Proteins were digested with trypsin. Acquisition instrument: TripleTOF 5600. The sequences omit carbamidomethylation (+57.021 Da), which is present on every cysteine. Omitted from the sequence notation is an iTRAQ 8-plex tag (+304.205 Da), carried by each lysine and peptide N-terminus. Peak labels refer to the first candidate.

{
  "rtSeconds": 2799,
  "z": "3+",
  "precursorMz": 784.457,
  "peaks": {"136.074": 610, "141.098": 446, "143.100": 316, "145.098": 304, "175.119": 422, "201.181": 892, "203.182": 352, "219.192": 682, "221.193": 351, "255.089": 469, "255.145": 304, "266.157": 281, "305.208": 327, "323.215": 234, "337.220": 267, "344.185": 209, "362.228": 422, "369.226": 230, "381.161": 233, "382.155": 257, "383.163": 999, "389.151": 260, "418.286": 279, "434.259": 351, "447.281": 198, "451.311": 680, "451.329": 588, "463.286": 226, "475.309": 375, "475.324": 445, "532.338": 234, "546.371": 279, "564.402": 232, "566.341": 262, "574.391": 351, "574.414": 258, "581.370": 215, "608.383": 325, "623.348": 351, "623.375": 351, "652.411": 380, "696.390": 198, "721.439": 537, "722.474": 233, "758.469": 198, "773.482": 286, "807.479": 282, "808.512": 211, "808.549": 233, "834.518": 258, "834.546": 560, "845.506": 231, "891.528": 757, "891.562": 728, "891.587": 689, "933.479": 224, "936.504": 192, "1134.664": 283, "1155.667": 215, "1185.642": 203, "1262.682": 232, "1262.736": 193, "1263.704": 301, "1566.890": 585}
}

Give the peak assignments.
451.311	y1
566.341	y2
623.375	y3
807.479	y5
362.228	b1
475.324	b2
574.391	b3
834.546	b5
891.562	b6

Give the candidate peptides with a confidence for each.
GIVFLGPPAVSMAALGDK
Chance of being right: 99%

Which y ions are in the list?
y1, y2, y3 and y5.

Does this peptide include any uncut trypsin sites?
None were missed.

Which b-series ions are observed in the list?
b1, b2, b3, b5 and b6.